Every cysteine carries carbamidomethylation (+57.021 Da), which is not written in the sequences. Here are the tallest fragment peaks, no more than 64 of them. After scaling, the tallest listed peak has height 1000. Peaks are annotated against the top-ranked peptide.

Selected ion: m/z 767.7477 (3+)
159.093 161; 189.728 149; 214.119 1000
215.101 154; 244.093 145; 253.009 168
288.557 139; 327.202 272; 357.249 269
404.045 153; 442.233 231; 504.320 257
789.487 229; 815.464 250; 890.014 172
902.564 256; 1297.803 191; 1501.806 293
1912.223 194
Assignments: 214.119 b2; 215.101 internal-DV; 244.093 internal-QD; 327.202 b3; 357.249 y3; 442.233 b4; 504.320 y4; 789.487 y7; 815.464 y14++; 902.564 y8; 1501.806 y13
Proposed peptide: (carb)-GILDVMKPCQDVLSVVFPIK
Probability correct: 0.40

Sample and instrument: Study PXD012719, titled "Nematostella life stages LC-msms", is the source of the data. The origin of the sample is Nematostella vectensis. The protease here was trypsin. Measurements were performed with Q Exactive as the instrument. Processing: isotope clusters collapsed and converted to charge 1; other peaks left as measured.